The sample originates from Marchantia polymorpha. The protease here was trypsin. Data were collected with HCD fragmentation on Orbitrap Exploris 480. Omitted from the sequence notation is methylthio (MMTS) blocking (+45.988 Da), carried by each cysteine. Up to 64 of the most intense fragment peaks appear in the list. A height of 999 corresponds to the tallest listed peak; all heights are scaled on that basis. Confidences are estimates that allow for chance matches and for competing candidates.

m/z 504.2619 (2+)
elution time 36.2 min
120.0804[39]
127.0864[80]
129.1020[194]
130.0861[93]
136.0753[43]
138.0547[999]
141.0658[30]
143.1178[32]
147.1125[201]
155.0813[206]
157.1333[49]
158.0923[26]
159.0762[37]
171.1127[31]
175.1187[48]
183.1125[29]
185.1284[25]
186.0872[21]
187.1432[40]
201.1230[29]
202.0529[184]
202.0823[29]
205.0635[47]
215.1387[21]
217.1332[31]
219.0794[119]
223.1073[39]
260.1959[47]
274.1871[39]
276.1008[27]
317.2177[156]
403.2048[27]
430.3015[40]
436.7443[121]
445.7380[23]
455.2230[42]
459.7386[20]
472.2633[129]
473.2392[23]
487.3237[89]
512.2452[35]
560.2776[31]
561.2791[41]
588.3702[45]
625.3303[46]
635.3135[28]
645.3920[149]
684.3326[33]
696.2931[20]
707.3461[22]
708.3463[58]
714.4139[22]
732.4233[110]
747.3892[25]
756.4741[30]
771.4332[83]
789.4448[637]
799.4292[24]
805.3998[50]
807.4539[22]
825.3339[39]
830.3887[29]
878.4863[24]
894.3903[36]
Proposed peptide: AM[Oxidation]GSGTGLGLK [firm, 99%]
Mods: oxidation on M2 | Elemental formula: C41H74N12O15S | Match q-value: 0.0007 | Observed mass: 1006.509 Da
Matched peaks:
120.0804[39] <n/a>
127.0864[80] <n/a>
129.1020[194] <y1-H2O>
130.0861[93] <y1-NH3>
136.0753[43] <n/a>
138.0547[999] <n/a>
141.0658[30] <n/a>
143.1178[32] <n/a>
147.1125[201] <y1>
155.0813[206] <b2-CH4SO>
157.1333[49] <n/a>
158.0923[26] <n/a>
159.0762[37] <n/a>
171.1127[31] <n/a>
175.1187[48] <n/a>
183.1125[29] <n/a>
185.1284[25] <n/a>
186.0872[21] <n/a>
187.1432[40] <n/a>
201.1230[29] <n/a>
202.0529[184] <n/a>
202.0823[29] <int GSG>
205.0635[47] <n/a>
215.1387[21] <n/a>
217.1332[31] <n/a>
219.0794[119] <b2>
223.1073[39] <n/a>
260.1959[47] <y2>
274.1871[39] <n/a>
276.1008[27] <b3>
317.2177[156] <y3>
403.2048[27] <n/a>
430.3015[40] <y4>
436.7443[121] <n/a>
445.7380[23] <n/a>
455.2230[42] <n/a>
459.7386[20] <y10-H2O++>
472.2633[129] <precursor-CH4SO++>
473.2392[23] <n/a>
487.3237[89] <y5>
512.2452[35] <n/a>
560.2776[31] <n/a>
561.2791[41] <n/a>
588.3702[45] <y6>
625.3303[46] <n/a>
635.3135[28] <n/a>
645.3920[149] <y7>
684.3326[33] <b9-CH4SO>
696.2931[20] <n/a>
707.3461[22] <n/a>
708.3463[58] <n/a>
714.4139[22] <y8-H2O>
732.4233[110] <y8>
747.3892[25] <n/a>
756.4741[30] <n/a>
771.4332[83] <y9-H2O>
789.4448[637] <y9>
799.4292[24] <n/a>
805.3998[50] <n/a>
807.4539[22] <n/a>
825.3339[39] <n/a>
830.3887[29] <n/a>
878.4863[24] <n/a>
894.3903[36] <n/a>